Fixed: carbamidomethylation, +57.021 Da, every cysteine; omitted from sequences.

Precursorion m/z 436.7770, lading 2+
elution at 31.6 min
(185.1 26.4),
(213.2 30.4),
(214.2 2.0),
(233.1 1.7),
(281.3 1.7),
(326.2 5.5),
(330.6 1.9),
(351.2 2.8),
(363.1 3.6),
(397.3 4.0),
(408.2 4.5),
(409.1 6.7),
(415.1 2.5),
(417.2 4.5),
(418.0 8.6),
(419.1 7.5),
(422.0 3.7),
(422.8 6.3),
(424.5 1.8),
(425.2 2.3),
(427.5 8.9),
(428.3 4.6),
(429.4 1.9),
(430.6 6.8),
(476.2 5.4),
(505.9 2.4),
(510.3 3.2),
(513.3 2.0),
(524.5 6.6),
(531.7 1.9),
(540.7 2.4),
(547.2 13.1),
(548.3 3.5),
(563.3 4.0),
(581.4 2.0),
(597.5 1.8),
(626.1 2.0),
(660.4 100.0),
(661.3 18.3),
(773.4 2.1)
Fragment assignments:
| m/z | ion |
|---|---|
| 185.1 | a2 |
| 213.2 | b2 |
| 326.2 | b3 |
| 363.1 | y3 |
| 397.3 | b4 |
| 427.5 | prec-H2O²⁺ |
| 476.2 | y4 |
| 510.3 | b5 |
| 547.2 | y5 |
| 548.3 | y5 13C |
| 660.4 | y6 |
| 661.3 | y6 13C |
| 773.4 | y7 |
Candidate: VIIALSEK
Conf.: confident, 99%
Alternative assignments: none in contention
Modified residues: none
Calculated monoisotopic mass: 871.5379 Da
Mass error: +1.8 ppm
Bond coverage: 5 of 7
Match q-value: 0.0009
Specificity: one end was not made by the enzyme

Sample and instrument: Setup: Orbitrap Fusion ETD, CID. Fragment m/z values are accurate only to about 0.5. No biological sample was used; the peptides were synthesised.